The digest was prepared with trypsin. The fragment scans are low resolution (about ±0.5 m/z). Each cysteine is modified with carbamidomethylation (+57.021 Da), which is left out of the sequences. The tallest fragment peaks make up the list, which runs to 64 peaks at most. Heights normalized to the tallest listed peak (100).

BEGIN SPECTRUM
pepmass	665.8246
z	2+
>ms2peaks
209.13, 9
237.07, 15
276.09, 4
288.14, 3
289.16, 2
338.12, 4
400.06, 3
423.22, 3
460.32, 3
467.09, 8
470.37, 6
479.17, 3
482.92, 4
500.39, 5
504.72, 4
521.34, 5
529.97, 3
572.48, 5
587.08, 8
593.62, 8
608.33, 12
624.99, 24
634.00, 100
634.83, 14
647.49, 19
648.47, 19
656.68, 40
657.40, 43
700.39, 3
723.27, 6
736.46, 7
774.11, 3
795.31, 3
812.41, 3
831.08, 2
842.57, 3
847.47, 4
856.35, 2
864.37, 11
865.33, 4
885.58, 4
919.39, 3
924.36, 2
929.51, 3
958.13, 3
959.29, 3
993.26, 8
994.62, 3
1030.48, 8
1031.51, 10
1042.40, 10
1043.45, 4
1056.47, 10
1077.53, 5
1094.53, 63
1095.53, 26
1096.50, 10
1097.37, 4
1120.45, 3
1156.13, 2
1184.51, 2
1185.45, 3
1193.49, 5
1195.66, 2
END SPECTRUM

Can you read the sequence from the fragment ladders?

Given a precursor m/z of 665.8246 and a charge of 2+, the neutral mass equals 1329.635 Da.

y series (read from the C-terminus; start 19.018, water plus a proton):
y? 521.34: +502.32 = a stretch of undetermined residues
y? 608.33: +86.99 = S
y? 736.46: +128.13 = K/Q
y? 864.37: +127.91 = K/Q
y? 1094.53: +230.16 = a mass that would fit D + D, or E + T, or M + V
y? 1193.49: +98.96 = V
How far from the last y ion to MH+? 137.15 = H

b series from the N-terminal end, starting value H+ (1.007):
b2 237.07: +236.06 = a mass that would fit H + V
b3 338.12: +101.05 = T
b4 467.09: +128.97 = E
b6 723.27: +256.18 = a gap consistent with K/Q + K/Q
b? 1056.47: +333.20 = a mass that would fit F + W, or M(+15.99) + W
b? 1184.51: +128.04 = K/Q
What is left from the last b ion to MH+ less water: 128.12 = K/Q

Across the two ladders, b 1056.47 to the complement of y 521.34: 246.16 = a mass that would fit D + M, or F + V, or M(+15.99) + V

Partial sequence: HVTE(K/Q)(K/Q)S[246.16 Da](K/Q)(K/Q).

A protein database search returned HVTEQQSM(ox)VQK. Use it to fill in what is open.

- M(ox)V: calculated 246.104, observed 246.16
The peptide's calculated mass is 1329.635 Da.

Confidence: very high, 99%
Ions assigned:
| m/z | ion |
|---|---|
| 521.34 | y4 |
| 608.33 | y5 |
| 736.46 | y6 |
| 864.37 | y7 |
| 1094.53 | y9 |
| 1193.49 | y10 |
| 237.07 | b2 |
| 338.12 | b3 |
| 467.09 | b4 |
| 723.27 | b6 |
| 1056.47 | b9 |
| 1184.51 | b10 |
| 1077.53 | y9-NH3 |
| 209.13 | a2 |
| 656.68 | precursor-H2O^2+ |
| 865.33 | y7 13C |
| 1095.53 | y9 13C |